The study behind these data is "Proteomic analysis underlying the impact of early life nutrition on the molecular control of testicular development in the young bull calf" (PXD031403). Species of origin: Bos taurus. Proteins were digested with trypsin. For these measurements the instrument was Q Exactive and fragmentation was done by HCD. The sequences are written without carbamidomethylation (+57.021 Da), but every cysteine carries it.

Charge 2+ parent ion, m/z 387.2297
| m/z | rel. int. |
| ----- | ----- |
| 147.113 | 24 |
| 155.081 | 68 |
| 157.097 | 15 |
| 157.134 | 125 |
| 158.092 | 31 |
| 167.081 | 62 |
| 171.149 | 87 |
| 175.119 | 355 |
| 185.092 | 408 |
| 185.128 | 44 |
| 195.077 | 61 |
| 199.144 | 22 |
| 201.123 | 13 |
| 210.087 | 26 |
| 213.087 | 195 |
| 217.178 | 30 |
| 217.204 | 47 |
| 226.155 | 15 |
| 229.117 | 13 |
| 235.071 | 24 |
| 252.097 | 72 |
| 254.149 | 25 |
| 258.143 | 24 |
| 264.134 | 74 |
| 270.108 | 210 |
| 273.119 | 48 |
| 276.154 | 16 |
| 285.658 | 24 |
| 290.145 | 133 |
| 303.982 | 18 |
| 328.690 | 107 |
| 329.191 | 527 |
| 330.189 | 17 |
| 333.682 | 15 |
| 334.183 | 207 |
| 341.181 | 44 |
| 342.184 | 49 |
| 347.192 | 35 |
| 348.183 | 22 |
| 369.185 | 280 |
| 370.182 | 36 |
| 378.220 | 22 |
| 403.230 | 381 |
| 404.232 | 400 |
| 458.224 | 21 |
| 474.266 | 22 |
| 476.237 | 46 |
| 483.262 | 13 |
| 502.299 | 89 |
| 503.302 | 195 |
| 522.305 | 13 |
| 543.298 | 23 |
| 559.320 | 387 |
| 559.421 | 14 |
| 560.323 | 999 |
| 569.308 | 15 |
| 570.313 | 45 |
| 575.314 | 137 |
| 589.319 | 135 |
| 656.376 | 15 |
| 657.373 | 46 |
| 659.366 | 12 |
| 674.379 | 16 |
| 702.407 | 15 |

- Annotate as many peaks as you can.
  y1 at 175.119, y2 at 290.145, y3 at 403.230, y4 at 474.266, y5 at 575.314, y6 at 674.379, b2 at 199.144, y1-17 at 158.092, y2-17 at 273.119, y6-18 at 656.376, y6-18^2 at 328.690, a2 at 171.149, p-18^2 at 378.220

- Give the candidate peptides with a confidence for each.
  VVTALDR, 99%

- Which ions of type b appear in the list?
  b2.